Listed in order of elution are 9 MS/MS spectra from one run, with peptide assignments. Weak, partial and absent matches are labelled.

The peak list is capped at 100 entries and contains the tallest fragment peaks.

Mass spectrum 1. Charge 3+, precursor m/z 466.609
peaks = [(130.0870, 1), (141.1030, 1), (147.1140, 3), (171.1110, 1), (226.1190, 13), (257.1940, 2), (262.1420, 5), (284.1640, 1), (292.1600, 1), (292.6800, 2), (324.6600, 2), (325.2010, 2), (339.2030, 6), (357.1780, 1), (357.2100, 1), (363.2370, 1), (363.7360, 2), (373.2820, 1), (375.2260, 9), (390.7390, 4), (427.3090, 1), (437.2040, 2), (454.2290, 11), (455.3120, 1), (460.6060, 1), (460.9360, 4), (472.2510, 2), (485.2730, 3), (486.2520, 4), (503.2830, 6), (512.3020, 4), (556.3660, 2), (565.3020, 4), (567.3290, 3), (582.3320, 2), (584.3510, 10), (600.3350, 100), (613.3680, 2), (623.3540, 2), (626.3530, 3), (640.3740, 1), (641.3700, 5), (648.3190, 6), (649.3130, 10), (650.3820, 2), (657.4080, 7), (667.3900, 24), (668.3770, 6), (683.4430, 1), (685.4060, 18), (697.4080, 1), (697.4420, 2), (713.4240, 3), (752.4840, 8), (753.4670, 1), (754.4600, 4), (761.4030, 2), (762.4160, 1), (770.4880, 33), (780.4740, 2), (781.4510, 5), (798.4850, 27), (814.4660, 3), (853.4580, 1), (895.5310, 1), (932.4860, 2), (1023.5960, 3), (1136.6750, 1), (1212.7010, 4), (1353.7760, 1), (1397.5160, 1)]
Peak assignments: none
Rank 1: unassigned

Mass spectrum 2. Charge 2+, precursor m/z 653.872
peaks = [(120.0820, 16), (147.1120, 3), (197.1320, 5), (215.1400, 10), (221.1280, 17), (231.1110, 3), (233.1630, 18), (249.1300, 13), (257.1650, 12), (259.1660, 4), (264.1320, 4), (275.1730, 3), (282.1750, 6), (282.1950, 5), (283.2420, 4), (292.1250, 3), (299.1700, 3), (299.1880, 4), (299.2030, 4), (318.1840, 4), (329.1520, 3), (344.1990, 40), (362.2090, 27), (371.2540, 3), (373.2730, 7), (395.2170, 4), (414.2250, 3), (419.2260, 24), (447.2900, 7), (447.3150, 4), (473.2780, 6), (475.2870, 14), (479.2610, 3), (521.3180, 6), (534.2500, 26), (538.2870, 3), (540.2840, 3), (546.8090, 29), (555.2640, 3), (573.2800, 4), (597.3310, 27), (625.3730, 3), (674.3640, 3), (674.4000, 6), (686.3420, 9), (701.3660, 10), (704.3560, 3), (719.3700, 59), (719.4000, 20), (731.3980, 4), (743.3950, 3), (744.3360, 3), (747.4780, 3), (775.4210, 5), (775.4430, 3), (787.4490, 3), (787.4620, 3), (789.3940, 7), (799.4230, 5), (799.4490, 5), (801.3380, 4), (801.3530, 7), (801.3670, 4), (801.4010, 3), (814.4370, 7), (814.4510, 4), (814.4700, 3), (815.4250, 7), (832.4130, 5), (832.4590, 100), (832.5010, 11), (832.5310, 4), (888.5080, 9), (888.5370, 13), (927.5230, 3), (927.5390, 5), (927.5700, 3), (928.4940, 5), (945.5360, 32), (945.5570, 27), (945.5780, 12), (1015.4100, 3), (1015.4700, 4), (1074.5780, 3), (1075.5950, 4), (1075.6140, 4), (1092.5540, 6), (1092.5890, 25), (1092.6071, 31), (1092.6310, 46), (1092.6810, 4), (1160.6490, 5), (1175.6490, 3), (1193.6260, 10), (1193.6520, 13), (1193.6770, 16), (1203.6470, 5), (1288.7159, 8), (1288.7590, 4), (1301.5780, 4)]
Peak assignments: 147.1120: y1+ +K, 275.1730: y2+ +Q, 419.2260: y4+ +GS, 534.2500: y5+ +D, 719.3700: y6+ +K[Carbamidomethyl], 832.4590: y7+ +L, 1092.6071: y9+ +FI, 546.8090: y9++, 1193.6520: y10+ +T, 597.3310: y10++, 215.1400: b2+ +IT, 362.2090: b3+ +F, 475.2870: b4+ +I, 888.5080: b7+ +LK[Carbamidomethyl]D, 945.5360: b8+ +G, 473.2780: b8++, 1160.6490: b10+ +SQ, 701.3660: y6-H2O+, 814.4370: y7-H2O+, 815.4250: y7-NH3+, 928.4940: y8-NH3+, 1074.5780: y9-H2O+, 1075.5950: y9-NH3+, 538.2870: y9-NH3++, 1175.6490: y10-H2O+, 197.1320: b2-H2O+, 344.1990: b3-H2O+, 927.5230: b8-H2O+, 120.0820: immonium F
Rank 1: ITFILK[Carbamidomethyl]DGSQK, probability 0.70

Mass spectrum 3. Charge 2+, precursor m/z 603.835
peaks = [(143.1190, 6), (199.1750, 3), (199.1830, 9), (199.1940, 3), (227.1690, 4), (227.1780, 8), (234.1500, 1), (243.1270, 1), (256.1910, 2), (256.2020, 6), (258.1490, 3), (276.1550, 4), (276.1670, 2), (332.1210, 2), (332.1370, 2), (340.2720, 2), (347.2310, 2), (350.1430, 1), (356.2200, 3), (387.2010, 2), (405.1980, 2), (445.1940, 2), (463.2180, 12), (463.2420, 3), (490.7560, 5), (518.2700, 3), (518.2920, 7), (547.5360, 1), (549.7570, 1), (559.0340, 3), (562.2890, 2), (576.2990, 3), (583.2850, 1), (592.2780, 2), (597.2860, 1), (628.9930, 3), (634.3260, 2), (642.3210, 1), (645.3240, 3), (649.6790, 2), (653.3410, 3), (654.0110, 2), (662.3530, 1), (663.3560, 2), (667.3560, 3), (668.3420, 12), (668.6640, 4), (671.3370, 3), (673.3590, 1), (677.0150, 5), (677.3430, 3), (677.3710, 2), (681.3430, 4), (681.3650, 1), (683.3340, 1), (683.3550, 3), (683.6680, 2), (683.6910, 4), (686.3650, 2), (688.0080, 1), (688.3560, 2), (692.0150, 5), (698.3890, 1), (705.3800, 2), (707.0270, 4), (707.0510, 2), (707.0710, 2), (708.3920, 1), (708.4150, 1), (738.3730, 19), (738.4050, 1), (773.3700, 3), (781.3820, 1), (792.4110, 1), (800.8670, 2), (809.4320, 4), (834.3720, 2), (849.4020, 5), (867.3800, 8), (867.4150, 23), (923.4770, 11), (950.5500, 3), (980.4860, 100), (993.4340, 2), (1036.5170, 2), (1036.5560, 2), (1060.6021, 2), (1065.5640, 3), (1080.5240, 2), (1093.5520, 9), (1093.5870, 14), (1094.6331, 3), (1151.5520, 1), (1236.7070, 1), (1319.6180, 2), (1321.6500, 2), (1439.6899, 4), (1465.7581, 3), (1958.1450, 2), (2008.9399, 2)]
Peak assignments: 276.1550: y2+ +EK, 405.1980: y3+ +E, 518.2920: y4+ +L, 681.3430: y5+ +Y, 867.4150: y6+ +E[Carbamidomethyl], 980.4860: y7+ +L, 490.7560: y7++, 1093.5870: y8+ +L, 227.1780: b2+ +LL, 258.1490: y2-H2O+, 849.4020: y6-H2O+, 199.1830: a2+, 463.2180: int. LE[Carbamidomethyl]Y
Rank 1: LLLE[Carbamidomethyl]YLEEK, probability 0.45; LLLEYLE[Carbamidomethyl]EK, probability 0.10
These differ only in where the modification sits.

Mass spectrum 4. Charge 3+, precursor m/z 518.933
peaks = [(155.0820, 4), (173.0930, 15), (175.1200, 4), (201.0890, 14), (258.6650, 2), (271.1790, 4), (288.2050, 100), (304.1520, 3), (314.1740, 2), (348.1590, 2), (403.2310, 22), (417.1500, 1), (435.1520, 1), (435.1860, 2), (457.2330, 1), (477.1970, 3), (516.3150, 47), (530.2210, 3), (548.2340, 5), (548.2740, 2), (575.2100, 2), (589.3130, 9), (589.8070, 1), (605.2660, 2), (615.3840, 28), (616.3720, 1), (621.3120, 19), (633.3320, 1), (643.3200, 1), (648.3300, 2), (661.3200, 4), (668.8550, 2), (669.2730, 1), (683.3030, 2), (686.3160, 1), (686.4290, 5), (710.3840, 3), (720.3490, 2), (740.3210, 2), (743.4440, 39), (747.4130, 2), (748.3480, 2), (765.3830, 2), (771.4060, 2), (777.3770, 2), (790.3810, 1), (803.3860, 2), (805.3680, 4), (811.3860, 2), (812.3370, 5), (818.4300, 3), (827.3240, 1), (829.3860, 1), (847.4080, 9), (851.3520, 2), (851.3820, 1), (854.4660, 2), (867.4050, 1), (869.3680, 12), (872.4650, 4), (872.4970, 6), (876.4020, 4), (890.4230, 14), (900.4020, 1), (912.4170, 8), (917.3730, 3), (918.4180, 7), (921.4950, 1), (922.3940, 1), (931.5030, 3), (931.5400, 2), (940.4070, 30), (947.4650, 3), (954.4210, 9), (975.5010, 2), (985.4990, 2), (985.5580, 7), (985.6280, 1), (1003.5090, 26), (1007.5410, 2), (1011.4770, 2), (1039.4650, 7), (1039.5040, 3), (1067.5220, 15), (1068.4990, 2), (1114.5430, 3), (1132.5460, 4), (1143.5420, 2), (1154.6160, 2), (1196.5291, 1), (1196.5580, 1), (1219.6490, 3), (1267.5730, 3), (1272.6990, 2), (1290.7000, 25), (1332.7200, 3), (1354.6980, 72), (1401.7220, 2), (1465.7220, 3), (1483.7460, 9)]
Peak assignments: none
Rank 1: none found

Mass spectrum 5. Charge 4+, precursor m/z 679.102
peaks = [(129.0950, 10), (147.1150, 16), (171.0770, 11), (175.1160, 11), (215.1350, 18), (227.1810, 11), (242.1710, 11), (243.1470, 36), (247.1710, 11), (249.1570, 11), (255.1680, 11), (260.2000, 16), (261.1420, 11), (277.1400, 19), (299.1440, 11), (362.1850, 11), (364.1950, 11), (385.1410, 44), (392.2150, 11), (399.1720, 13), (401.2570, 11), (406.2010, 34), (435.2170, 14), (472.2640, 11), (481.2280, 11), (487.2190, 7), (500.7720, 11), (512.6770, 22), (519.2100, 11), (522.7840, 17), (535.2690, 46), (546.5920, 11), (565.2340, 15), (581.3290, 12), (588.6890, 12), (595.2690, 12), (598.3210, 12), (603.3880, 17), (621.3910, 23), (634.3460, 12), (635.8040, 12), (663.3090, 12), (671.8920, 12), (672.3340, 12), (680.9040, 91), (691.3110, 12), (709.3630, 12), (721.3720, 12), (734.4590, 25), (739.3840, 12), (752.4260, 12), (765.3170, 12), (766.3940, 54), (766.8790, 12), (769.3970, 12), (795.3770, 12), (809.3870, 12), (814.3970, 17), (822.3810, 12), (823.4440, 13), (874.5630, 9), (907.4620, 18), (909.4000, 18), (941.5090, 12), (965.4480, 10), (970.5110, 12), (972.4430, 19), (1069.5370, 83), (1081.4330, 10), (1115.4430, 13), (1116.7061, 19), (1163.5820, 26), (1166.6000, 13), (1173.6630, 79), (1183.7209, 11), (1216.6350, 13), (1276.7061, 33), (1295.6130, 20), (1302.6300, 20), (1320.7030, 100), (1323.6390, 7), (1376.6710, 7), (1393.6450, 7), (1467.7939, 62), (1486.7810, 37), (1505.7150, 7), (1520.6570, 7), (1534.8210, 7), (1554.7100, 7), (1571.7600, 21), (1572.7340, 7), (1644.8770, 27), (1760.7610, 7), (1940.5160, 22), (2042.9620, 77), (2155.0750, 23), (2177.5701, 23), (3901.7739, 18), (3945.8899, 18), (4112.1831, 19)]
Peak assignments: none
Rank 1: unknown

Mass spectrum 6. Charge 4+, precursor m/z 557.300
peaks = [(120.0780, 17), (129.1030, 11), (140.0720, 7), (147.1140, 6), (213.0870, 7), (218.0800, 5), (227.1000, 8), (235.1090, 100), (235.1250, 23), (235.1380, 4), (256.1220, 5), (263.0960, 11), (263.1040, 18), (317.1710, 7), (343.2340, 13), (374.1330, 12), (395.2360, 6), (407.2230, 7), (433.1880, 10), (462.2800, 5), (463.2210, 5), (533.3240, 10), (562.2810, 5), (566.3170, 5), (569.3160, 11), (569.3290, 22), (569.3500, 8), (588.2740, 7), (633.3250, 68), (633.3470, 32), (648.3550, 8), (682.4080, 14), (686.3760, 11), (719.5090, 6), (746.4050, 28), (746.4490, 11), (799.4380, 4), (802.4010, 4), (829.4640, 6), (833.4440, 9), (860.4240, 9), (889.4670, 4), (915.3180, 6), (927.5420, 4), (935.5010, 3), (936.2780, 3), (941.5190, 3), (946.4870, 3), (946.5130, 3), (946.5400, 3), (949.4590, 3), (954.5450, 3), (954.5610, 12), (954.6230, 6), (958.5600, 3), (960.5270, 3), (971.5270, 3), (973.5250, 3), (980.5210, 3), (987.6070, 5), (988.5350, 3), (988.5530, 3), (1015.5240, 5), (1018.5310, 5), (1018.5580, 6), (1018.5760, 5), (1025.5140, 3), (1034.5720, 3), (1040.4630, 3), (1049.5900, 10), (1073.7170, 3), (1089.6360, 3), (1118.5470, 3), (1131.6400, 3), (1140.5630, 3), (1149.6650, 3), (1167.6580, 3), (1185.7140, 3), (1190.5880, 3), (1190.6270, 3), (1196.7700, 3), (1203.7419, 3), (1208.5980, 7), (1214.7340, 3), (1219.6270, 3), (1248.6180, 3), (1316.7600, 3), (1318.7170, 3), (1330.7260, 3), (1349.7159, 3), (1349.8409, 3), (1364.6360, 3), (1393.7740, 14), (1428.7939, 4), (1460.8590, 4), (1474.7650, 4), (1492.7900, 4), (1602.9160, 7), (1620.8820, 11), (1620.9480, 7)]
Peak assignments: 147.1140: y1+ +K, 633.3250: y5+, 317.1710: y5++, 746.4050: y6+ +L, 1018.5580: y8+ +SK[Carbamidomethyl], 1131.6400: y9+ +L, 566.3170: y9++, 1492.7900: y12+ +VDF, 1620.8820: y13+ +K, 263.1040: b2+ +DF, 833.4440: b7+, 1208.5980: b10+ +DFL, 129.1030: y1-H2O+, 343.2340: y3-CH4SO+, 569.3290: y5-CH4SO+, 682.4080: y6-CH4SO+, 954.5610: y8-CH4SO+, 1602.9160: y13-H2O+, 973.5250: y16-H2O++, 374.1330: b3-H2O+, 588.2740: b5-H2O+, 1190.6270: b10-H2O+, 235.1090: a2+, 120.0780: immonium F
Rank 1: DFETLKVDFLSK[Carbamidomethyl]LPEM[Oxidation]LK, probability 0.75

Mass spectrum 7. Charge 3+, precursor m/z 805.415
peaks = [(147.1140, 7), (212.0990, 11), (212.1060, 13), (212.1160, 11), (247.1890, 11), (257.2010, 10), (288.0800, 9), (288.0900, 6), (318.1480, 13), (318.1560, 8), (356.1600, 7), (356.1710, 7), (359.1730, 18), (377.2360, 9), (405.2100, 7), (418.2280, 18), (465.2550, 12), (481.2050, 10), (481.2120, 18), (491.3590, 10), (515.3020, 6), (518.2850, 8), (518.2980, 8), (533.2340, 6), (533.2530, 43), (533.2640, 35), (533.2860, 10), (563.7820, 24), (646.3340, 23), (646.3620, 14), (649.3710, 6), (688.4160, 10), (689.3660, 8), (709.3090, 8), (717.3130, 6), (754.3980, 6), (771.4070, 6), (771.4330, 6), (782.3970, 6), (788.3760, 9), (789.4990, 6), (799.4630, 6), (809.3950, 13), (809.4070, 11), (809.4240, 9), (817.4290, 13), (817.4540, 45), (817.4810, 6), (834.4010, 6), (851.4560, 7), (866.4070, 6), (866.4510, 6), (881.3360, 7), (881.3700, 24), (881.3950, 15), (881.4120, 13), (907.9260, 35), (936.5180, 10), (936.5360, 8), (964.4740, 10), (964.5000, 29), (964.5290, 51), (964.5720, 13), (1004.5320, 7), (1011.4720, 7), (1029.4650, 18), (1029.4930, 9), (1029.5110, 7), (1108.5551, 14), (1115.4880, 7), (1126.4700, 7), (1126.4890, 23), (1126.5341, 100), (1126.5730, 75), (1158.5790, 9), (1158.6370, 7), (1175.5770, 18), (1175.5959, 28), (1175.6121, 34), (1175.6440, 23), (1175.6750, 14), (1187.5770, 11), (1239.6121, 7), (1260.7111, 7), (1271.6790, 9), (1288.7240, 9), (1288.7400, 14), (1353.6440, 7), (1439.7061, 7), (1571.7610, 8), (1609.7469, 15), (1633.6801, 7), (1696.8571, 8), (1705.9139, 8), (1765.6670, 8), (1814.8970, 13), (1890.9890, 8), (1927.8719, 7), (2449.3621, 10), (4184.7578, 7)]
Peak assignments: none
Rank 1: unassigned

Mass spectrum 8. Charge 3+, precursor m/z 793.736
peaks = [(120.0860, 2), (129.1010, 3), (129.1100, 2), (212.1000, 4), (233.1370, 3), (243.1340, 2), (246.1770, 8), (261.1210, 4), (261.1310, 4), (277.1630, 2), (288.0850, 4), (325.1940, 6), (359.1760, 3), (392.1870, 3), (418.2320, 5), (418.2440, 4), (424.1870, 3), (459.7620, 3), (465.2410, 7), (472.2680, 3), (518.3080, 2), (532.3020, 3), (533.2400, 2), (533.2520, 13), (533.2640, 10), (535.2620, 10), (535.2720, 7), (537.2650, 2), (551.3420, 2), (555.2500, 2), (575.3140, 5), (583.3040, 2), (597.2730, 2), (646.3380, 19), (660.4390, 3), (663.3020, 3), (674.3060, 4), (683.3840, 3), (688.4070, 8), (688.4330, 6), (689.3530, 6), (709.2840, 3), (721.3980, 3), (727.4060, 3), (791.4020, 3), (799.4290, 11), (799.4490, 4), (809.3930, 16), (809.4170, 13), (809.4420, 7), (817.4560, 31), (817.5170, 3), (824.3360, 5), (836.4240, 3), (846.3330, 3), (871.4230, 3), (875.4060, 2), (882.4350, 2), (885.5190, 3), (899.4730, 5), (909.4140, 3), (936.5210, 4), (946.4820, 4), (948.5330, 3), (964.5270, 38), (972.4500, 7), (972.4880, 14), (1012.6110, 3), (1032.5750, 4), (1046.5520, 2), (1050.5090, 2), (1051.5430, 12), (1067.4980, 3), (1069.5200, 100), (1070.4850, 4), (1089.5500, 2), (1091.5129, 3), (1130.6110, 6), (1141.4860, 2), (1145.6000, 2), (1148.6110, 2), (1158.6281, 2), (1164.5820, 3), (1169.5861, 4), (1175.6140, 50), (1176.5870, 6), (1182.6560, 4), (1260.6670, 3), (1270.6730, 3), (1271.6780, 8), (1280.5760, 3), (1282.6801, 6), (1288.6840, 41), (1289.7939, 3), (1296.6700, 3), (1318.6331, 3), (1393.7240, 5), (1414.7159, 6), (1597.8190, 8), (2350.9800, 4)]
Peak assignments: none
Rank 1: unknown

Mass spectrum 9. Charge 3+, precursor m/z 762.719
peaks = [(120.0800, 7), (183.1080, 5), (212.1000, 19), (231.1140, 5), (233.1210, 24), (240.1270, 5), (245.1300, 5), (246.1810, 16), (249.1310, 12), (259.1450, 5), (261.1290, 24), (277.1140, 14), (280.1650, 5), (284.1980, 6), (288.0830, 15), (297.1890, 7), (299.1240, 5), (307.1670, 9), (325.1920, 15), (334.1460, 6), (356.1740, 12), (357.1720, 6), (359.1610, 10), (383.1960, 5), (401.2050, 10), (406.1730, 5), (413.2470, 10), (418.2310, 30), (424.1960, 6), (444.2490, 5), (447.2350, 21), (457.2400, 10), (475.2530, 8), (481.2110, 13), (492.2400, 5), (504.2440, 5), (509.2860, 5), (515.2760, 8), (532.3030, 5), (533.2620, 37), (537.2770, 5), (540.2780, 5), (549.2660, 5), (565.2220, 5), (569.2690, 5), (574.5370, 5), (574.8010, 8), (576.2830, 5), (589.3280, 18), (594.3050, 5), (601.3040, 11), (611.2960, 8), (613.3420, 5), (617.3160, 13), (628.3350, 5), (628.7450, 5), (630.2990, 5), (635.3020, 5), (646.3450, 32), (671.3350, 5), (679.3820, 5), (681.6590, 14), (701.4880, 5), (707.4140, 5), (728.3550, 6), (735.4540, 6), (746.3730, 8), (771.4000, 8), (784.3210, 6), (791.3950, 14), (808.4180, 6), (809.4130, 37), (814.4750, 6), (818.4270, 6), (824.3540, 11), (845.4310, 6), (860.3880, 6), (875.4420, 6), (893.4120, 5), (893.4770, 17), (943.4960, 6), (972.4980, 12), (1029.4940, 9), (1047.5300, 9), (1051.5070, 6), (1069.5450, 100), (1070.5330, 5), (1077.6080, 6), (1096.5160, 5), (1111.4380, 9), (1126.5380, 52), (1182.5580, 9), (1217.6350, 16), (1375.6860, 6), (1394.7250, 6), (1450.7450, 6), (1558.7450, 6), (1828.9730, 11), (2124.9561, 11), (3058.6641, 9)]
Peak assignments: 246.1810: y2+ +VK, 418.2310: y4+ +GD, 533.2620: y5+ +D, 646.3450: y6+ +I, 809.4130: y7+ +Y, 1069.5450: y9+ +PY, 334.1460: b2+ +[Carbamidomethyl]-FE, 447.2350: b3+ +L, 504.2440: b4+ +G, 746.3730: b6+ +LE, 1217.6350: b10+, 401.2050: y4-NH3+, 628.3350: y6-H2O+, 791.3950: y7-H2O+, 1051.5070: y9-H2O+, 1375.6860: y12-H2O+, 728.3550: b6-H2O+, 875.4420: b7-H2O+, 972.4980: b8-H2O+, 284.1980: int. LGL, 288.0830: int. DGD, 325.1920: int. PNL, 537.2770: int. LPYY, 120.0800: immonium F
Rank 1: [Carbamidomethyl]-FELGLEFPNLPYYIDGDVK, probability 0.55; FE[Carbamidomethyl]LGLEFPNLPYYIDGDVK, probability 0.15
These differ only in where the modification sits.

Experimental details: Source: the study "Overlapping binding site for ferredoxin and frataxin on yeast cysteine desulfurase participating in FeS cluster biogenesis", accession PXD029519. Organisms in this study: Escherichia coli and Saccharomyces cerevisiae. Recorded for this sample: extract: in-gel trypsin digest. Cleaved with trypsin. Mass spectrometer: TripleTOF 5600.